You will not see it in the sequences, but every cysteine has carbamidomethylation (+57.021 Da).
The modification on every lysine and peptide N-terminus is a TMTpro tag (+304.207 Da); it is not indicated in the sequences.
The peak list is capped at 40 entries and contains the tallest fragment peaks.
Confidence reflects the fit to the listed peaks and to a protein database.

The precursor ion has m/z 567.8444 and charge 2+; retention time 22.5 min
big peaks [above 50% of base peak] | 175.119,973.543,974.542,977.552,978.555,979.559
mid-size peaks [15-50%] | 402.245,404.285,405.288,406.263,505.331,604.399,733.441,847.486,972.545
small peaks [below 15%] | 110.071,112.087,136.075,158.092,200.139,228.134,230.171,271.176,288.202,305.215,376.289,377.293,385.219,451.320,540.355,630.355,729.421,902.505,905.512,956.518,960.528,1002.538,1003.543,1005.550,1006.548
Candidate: TVVENIR
Estimated probability: 0.99
Alternatives: none found
Modifications: only the fixed ones; Molecular formula: C43[13C]7H88N12[15N]2O15; Calculated mass: 1133.6729 Da; Matched intensity: 32%; Bonds covered: 6 of 6; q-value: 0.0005; Protein: Nuclear pore complex protein Nup107 (NUP107, P57740); Order not fixed by the main ion series: none
Peak identities:
  175.119 y1
  288.202 y2
  402.245 y3
  630.355 y5
  729.421 y6
  406.263 b1
  505.331 b2
  604.399 b3
  733.441 b4
  847.486 b5
  158.092 y1-NH3
  271.176 y2-NH3
  385.219 y3-NH3
  112.087 immonium R-NH3
  305.215 intact tag

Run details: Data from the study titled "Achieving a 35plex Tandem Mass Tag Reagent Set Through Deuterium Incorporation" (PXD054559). Biological source: Homo sapiens. Sample details: material: cells. The enzyme used for digestion was trypsin. Fragmentation: HCD.